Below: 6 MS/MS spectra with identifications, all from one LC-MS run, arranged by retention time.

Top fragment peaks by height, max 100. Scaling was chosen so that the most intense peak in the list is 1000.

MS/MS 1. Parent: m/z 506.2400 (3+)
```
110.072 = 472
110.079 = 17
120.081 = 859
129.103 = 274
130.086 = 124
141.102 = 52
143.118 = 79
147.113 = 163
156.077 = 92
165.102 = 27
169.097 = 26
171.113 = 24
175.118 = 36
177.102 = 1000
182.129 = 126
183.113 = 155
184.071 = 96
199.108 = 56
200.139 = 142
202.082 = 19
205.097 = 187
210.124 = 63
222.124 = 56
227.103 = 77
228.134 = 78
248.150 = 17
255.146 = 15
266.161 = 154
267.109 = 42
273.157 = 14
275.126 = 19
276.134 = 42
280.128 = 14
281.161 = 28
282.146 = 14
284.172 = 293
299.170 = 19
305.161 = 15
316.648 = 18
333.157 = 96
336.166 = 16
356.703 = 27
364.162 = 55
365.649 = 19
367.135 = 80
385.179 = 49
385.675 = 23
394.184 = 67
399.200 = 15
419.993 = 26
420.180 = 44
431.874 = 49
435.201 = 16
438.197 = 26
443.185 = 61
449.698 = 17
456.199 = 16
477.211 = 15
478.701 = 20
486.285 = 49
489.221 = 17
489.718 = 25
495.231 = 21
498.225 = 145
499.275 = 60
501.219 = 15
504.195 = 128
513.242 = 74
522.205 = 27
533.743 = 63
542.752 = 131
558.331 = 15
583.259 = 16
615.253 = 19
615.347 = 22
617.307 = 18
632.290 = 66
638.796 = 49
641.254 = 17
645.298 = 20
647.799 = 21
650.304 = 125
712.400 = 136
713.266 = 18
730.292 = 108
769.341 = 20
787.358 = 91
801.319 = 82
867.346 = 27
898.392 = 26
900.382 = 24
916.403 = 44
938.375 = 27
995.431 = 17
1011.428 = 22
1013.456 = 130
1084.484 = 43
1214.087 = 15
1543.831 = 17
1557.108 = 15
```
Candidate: GFQVAPEHHNDHK selected as M+1
Assignment confidence: fairly high
Alternative assignments: -
Protein match: Cytoplasmic aconitate hydratase (ACO1, P21399)
Fragment ions:
- imm(H), 110.07
- imm(F), 120.08
- y1-H2O+, 129.10
- y1-NH3+, 130.09
- AP-CO internal, 141.10
- VA-CO internal, 143.12
- y1+, 147.11
- AP internal, 169.10
- VA internal, 171.11
- a2+, 177.10
- PE-CO internal, 199.11
- QV-CO internal, 200.14
- b2+, 205.10
- PE internal, 227.10
- QV internal, 228.13
- y2-H2O+, 266.16
- EH internal, 267.11
- HH internal, 275.13
- FQ internal, 276.13
- y2+, 284.17
- QVA internal, 299.17
- a3+, 305.16
- y5-H2O++, 316.65
- b3+, 333.16
- PEH internal, 364.16
- HND internal, 367.14
- y6-H2O++, 385.18
- y6-NH3++, 385.68
- y6++, 394.18
- y3+, 399.20
- APEH internal, 435.20
- y7-H2O++, 449.70
- y4-H2O+, 495.23
- y8-H2O++, 498.23
- PEHH internal, 501.22
- HHND internal, 504.20
- y4+, 513.24
- y9-H2O++, 533.74
- y9++, 542.75
- y5-H2O+, 632.29
- y11-NH3++, 647.80
- y5+, 650.30
- PEHHND internal, 730.29
- y6-H2O+, 769.34
- y6+, 787.36
- y7-H2O+, 898.39
- y7+, 916.40
- y8+, 1013.46
- y9+, 1084.48

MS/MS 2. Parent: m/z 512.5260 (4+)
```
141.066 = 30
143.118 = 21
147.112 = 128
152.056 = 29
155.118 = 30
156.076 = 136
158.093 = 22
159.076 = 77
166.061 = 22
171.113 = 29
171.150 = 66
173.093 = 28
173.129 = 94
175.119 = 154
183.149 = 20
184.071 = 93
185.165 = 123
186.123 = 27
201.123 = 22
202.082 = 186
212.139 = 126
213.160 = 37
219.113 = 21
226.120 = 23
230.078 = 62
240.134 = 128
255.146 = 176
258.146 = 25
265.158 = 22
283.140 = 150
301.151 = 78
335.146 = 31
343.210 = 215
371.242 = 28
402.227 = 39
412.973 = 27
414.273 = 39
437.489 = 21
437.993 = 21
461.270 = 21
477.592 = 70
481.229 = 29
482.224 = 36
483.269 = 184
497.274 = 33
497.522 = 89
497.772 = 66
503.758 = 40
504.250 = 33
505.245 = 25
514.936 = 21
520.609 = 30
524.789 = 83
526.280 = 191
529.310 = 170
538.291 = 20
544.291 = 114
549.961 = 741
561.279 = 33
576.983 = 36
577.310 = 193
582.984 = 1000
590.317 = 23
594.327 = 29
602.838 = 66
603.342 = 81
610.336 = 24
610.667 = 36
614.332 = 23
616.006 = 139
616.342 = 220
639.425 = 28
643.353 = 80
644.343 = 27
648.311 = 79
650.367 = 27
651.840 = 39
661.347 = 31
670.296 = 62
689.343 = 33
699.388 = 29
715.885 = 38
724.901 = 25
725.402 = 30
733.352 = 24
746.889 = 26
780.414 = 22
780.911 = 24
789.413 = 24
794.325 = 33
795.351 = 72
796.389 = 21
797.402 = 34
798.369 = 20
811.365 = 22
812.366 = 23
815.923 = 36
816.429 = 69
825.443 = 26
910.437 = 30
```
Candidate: [+43.0058]-GTVVAEKDRPHEGTRPVR
Assignment confidence: high
Alternative assignments: -
Mass error: +1.5 ppm
Protein match: Coronin-1A (CORO1A, P31146)
Fragment ions:
- GT-H2O internal, 141.07
- VA-CO internal, 143.12
- y1-NH3+, 158.09
- GT internal, 159.08
- VA internal, 171.11
- TV-CO internal, 173.13
- y1+, 175.12
- b2-H2O+, 184.07
- y3++, 186.12
- TV internal, 201.12
- b2+, 202.08
- EK-H2O internal, 240.13
- EK internal, 258.15
- b3-H2O+, 283.14
- b3+, 301.15
- y6++, 343.21
- y3+, 371.24
- y10+++, 402.23
- y15++++, 437.49
- y12+++, 483.27
- y9++, 524.79
- y13+++, 526.28
- y14+++, 549.96
- y15+++, 582.98
- y10-NH3++, 594.33
- y10++, 602.84
- y10++ isotope, 603.34
- y16+++, 616.01
- y16+++ isotope, 616.34
- y11-NH3++, 651.84
- y12-NH3++, 715.89
- y13-NH3++, 780.41
- y13-NH3++ isotope, 780.91
- y14-NH3++, 815.92
- y14-NH3++ isotope, 816.43

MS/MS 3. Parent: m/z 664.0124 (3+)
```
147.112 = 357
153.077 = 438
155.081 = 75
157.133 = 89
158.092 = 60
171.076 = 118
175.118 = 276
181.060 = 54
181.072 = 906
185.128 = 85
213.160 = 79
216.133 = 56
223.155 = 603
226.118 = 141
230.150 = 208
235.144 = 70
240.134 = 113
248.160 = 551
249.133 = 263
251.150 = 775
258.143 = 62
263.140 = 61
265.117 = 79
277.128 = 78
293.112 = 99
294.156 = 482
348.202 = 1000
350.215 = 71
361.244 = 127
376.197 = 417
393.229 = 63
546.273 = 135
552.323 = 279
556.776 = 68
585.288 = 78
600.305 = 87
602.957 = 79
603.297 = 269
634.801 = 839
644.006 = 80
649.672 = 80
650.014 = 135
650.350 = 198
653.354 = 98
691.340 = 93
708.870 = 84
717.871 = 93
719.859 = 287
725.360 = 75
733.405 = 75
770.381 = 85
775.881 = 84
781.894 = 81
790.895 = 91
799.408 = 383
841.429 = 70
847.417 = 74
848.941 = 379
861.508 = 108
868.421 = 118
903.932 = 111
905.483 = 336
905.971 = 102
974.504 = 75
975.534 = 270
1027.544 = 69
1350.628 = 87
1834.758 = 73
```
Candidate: [+43.0058]-HLVYESDKNKDEKLTK
Assignment confidence: high
Alternative assignments: -
Mass error: -0.7 ppm
Protein match: Reticulocalbin-1 (RCN1, Q15293)
Fragment ions:
- y1+, 147.11
- a1+, 153.08
- b1+, 181.07
- y2-H2O+, 230.15
- y2+, 248.16
- b2+, 294.16
- y3+, 361.24
- b3+, 393.23
- y9++, 552.32
- y11++, 653.35
- y12-H2O++, 708.87
- y12++, 717.87
- y6+, 733.41
- y13-NH3++, 790.90
- y13++, 799.41
- y14++, 848.94
- y7+, 861.51
- y15++, 905.48
- y8+, 975.53

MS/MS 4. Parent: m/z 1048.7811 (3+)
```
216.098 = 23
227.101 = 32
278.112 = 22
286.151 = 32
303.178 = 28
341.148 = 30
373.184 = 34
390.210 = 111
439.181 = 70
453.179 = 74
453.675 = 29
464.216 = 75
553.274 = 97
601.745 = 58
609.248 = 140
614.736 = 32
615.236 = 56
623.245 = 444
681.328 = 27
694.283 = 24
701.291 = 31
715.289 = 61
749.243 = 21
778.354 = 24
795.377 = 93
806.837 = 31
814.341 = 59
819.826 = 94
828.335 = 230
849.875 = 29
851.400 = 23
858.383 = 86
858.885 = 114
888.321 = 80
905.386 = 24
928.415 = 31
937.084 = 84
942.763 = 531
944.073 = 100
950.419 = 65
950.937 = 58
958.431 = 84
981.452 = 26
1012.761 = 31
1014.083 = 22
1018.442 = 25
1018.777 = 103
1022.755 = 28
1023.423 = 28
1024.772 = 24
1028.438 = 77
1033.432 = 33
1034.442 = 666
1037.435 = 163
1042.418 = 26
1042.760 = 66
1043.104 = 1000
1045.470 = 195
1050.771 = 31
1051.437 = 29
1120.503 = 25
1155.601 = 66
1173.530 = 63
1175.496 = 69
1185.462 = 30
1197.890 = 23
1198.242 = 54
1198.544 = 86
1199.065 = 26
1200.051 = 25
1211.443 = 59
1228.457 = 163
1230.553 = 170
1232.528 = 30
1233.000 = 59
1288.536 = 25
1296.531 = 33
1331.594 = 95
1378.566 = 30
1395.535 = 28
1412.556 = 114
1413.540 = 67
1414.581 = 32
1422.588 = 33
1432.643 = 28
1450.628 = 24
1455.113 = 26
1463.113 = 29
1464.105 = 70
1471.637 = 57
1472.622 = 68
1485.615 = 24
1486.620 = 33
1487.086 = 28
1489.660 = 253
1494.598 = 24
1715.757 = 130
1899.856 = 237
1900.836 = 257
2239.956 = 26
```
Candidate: [+43.0058]-C[+57.0215]DNC[+57.0215]RRPGGEPSPEGTTGQSYNQYSQR
Assignment confidence: high
Alternative assignments: -
Mass error: +1.4 ppm
Protein match: Fibronectin (FN1, P02751)
Fragment ions:
- QS internal, 216.10
- EP internal, 227.10
- YN internal, 278.11
- y2-NH3+, 286.15
- y2+, 303.18
- PGGE internal, 341.15
- y3-NH3+, 373.18
- y3+, 390.21
- b6++, 453.18
- y4+, 553.27
- b10-NH3++, 614.74
- b10++, 623.25
- y5+, 681.33
- b12++, 715.29
- b5+, 749.24
- y6-NH3+, 778.35
- y6+, 795.38
- b14-NH3++, 819.83
- b14++, 828.34
- y15-NH3++, 849.88
- y15++, 858.38
- y15++ isotope, 858.89
- b6-NH3+, 888.32
- y25+++, 942.76
- y17++, 950.42
- y7+, 958.43
- y8-NH3+, 1028.44
- y19-H2O++, 1034.44
- parent-H2O+++, 1042.76
- parent-NH3+++, 1043.10
- y8+, 1045.47
- y21++, 1120.50
- y9+, 1173.53
- b21++, 1175.50
- y22++, 1198.54
- b10-NH3+, 1228.46
- y10+, 1230.55
- b23++, 1296.53
- y11+, 1331.59
- b12-NH3+, 1412.56
- y12+, 1432.64
- y13-H2O+, 1471.64
- y13-NH3+, 1472.62
- b26++, 1485.62
- y13+, 1489.66
- y15+, 1715.76
- y17+, 1899.86
- y21+, 2239.96

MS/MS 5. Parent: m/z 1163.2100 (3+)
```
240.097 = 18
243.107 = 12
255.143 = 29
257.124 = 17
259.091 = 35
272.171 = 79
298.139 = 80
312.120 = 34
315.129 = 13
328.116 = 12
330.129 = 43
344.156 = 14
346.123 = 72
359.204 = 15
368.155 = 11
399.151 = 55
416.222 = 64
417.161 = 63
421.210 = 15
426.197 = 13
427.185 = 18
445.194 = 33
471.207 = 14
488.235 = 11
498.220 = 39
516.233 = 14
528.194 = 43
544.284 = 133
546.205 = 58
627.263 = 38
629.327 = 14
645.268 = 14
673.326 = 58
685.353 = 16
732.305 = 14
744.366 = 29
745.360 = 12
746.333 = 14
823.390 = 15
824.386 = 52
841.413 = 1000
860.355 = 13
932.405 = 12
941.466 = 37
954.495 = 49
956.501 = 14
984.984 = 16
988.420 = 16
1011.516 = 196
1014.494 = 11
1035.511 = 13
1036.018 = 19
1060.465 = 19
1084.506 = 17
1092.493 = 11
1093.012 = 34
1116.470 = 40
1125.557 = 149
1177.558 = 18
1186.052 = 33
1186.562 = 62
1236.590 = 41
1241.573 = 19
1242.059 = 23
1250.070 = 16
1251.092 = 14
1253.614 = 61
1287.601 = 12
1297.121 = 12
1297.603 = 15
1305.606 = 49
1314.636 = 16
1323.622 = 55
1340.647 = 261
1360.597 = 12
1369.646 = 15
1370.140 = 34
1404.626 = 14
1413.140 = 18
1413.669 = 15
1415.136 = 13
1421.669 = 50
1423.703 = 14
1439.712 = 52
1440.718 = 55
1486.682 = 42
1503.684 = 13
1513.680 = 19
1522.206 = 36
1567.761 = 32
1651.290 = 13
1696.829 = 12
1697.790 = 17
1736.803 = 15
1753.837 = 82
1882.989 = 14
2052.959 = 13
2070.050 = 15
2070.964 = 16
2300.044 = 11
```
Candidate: VSEEAESQQQWDTSKGEQVSQNGLPAEQGSPR selected as M+1
Assignment confidence: fairly high
Alternative assignments: -
Protein match: Spectrin beta chain, non-erythrocytic 1 (SPTBN1, Q01082)
Fragment ions:
- QN internal, 243.11
- y2-NH3+, 255.14
- QQ internal, 257.12
- EE internal, 259.09
- y2+, 272.17
- b3-H2O+, 298.14
- EEA-H2O internal, 312.12
- GEQ internal, 315.13
- EEA internal, 330.13
- SQQ internal, 344.16
- SEE internal, 346.12
- y3+, 359.20
- y4+, 416.22
- SEEA internal, 417.16
- y8++, 421.21
- PAEQ internal, 426.20
- b4-H2O+, 427.19
- b4+, 445.19
- a5+, 488.24
- b5-H2O+, 498.22
- b5+, 516.23
- y5+, 544.28
- b6-H2O+, 627.26
- b6+, 645.27
- y6+, 673.33
- b7+, 732.31
- y7+, 744.37
- y8-H2O+, 823.39
- y8-NH3+, 824.39
- y8+, 841.41
- b8+, 860.36
- y18++, 941.47
- y9+, 954.50
- y19++, 984.98
- b9+, 988.42
- y10+, 1011.52
- y20++, 1035.51
- y20++ isotope, 1036.02
- y21-NH3++, 1084.51
- y21++, 1093.01
- b10+, 1116.47
- y11+, 1125.56
- y22-NH3++, 1177.56
- y22++, 1186.05
- y22++ isotope, 1186.56
- y12-NH3+, 1236.59
- y23-NH3++, 1241.57
- y12+, 1253.61
- y24-NH3++, 1305.61
- b24++, 1323.62
- y13+, 1340.65
- y25-NH3++, 1369.65
- y25-NH3++ isotope, 1370.14
- y26-NH3++, 1413.14
- y26++, 1421.67
- y14+, 1439.71
- y14+ isotope, 1440.72
- y15+, 1567.76
- y16+, 1696.83
- y17-NH3+, 1736.80
- y17+, 1753.84
- y20-NH3+, 2052.96
- y20+, 2070.05

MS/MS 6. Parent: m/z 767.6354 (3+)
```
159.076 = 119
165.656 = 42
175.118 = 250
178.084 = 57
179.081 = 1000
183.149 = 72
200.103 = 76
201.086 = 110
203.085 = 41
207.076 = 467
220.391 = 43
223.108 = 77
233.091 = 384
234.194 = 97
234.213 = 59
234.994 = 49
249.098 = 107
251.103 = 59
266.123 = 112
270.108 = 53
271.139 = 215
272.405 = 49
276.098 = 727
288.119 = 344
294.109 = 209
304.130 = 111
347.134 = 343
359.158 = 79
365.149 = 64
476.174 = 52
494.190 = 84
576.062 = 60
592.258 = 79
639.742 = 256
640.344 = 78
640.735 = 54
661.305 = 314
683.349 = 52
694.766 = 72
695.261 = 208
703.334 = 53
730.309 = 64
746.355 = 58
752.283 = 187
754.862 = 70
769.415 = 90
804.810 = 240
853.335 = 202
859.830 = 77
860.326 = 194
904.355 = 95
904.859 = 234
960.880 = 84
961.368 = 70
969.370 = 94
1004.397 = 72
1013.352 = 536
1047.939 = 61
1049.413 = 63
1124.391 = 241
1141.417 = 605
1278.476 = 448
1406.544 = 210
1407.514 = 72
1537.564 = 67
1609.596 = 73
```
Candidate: [+43.0058]-YSAEAQAMQHQC[+57.0215]TC[+57.0215]C[+57.0215]QER
Assignment confidence: high
Alternative assignments: -
Mass error: +0.7 ppm
Protein match: Mucin-5B (MUC5B, Q9HC84)
Fragment ions:
- SA internal, 159.08
- y1+, 175.12
- a1+, 179.08
- AQ internal, 200.10
- AE internal, 201.09
- AM internal, 203.09
- b1+, 207.08
- QH internal, 266.12
- AQA internal, 271.14
- b2-H2O+, 276.10
- y4-NH3++, 288.12
- b2+, 294.11
- b3-H2O+, 347.13
- SAEA internal, 359.16
- b3+, 365.15
- b4-H2O+, 476.17
- b4+, 494.19
- y4+, 592.26
- y9++, 639.74
- y10-H2O++, 694.77
- y10-NH3++, 695.26
- y5+, 752.28
- y12++, 804.81
- y6+, 853.34
- y13-H2O++, 859.83
- y13-NH3++, 860.33
- y14++, 904.36
- y16++, 1004.40
- y7+, 1013.35
- y8-NH3+, 1124.39
- y8+, 1141.42
- y9+, 1278.48
- y10+, 1406.54
- y11+, 1537.56

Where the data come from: The analysed material came from Homo sapiens. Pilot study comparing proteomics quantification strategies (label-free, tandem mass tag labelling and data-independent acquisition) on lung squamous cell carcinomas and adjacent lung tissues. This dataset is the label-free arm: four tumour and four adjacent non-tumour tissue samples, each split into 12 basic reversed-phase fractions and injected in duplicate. Sample conditions: material: lung tissue; clinical group: lung squamous cell carcinoma tumor; method: label-free LC-MS/MS, Q Exactive, basic reversed-phase fractionation; fraction: bRPLC fraction 02. Protein digestion was performed with trypsin. Frag. method: HCD.